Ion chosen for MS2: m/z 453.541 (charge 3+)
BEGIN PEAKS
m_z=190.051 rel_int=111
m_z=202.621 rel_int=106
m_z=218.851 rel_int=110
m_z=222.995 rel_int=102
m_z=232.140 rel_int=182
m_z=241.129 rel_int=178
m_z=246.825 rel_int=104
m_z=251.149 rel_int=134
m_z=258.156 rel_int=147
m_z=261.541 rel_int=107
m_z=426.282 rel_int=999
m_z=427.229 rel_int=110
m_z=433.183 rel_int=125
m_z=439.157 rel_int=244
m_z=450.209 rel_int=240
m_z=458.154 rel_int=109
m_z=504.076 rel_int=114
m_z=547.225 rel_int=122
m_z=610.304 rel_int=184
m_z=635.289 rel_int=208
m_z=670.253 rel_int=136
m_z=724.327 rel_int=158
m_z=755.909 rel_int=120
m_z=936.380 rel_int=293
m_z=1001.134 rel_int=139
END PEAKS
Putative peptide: TAIHGEDANW(+31.99)GR
Certainty: low
Neutral mass: 1357.601 Da
Annotated peaks:
232.140  y2
450.209  y3
635.289  y5
936.380  y8
724.327  b7
433.183  y3-NH3
547.225  y4-NH3
439.157  int. HGED

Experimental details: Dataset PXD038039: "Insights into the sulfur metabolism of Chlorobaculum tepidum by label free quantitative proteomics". Source organism: Chlorobaculum tepidum TLS. The sample: material: whole cell lysate; time: 40 hours post incubation. The protein sample was treated with trypsin for digestion. The technique used to fragment the peptides was HCD.